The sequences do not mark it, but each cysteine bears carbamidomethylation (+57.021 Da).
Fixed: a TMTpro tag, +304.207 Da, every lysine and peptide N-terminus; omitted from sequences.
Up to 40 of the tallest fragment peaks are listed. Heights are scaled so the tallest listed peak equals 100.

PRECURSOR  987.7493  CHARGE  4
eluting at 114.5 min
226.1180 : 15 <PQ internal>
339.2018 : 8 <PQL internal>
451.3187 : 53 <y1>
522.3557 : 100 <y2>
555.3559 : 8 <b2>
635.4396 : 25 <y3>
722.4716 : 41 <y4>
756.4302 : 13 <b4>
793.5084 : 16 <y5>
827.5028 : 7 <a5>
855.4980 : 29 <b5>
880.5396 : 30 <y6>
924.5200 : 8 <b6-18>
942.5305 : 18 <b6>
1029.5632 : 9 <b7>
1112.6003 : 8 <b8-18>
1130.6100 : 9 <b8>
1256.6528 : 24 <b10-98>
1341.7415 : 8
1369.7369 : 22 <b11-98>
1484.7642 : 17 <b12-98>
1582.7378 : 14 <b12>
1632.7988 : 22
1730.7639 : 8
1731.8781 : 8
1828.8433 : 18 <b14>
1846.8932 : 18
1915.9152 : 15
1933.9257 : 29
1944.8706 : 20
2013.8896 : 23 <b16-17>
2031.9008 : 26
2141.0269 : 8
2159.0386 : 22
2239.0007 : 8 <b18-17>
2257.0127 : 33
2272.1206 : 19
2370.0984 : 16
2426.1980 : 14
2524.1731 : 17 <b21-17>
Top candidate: HLSNVSSTGS(+79.97)IDM(+15.99)VDSPQLATLADEVSASLAK 75%; else HLSNVSSTGSIDM(+15.99)VDS(+79.97)PQLATLADEVSASLAK 20%
Measured neutral mass: 3946.968 Da

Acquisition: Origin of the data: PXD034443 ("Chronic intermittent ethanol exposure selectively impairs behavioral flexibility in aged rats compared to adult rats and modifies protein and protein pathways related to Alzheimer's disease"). The specimen is from Rattus norvegicus. Experimental condition: material: hippocampus; time: young adult (8 weeks old at start); extract: phosphopeptide enrichment; tmt mix: ethanol gavage and water gavage rats; fraction: 10. Proteins were subjected to digestion with trypsin. What were the spectra measured on? Q Exactive HF.